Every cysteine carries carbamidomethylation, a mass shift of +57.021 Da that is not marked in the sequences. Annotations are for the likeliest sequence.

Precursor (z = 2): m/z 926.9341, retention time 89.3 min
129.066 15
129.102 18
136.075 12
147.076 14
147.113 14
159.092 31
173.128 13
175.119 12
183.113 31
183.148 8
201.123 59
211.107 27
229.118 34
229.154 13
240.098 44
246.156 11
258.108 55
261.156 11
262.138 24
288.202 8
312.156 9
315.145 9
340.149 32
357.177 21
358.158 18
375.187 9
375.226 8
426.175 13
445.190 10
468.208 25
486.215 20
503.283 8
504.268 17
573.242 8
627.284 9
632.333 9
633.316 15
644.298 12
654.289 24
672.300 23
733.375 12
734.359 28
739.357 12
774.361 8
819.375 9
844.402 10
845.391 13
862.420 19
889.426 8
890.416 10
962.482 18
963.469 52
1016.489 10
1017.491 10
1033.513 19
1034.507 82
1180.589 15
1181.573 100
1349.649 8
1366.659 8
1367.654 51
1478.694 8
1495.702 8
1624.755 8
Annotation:
ion	m/z
y1 +K	147.113
y2 +N[+0.9840]	262.138
y3 +L	375.226
y4 +E	504.268
y5 +E	633.316
y6 +T	734.359
y7 +Q	862.420
y8 +T	963.469
y9 +A	1034.507
y10 +F	1181.573
y11 +W	1367.654
y12 +Q	1495.702
y13 +E	1624.755
b2 +EV	229.118
b3 +E	358.158
b4 +Q	486.215
b5 +W	672.300
b6 +F	819.375
b7 +A	890.416
y1-H2O	129.102
y7-H2O	844.402
y7-NH3	845.391
y9-H2O	1016.489
y9-NH3	1017.491
y11-H2O	1349.649
y12-NH3	1478.694
y12-H2O++	739.357
b2-H2O	211.107
b3-H2O	340.149
b4-H2O	468.208
b5-H2O	654.289
a2	201.123
int(EQ-H2O)	240.098
int(EQ)	258.108
int(QW)	315.145
int(VEQ)	357.177
imm(W)	159.092
Assignment: EVEQWFATQTEELN[+0.9840]K (prob. 0.98)
Molecular formula: C82H121N19O30; Precursor mass error: +0.5 ppm; Intensity explained: 75%; Measured neutral mass: 1851.854 Da

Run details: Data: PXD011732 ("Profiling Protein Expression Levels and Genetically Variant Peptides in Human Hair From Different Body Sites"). organism=Homo sapiens. The enzyme used for digestion was trypsin. Instrument used: Q Exactive. Fragmentation used: HCD.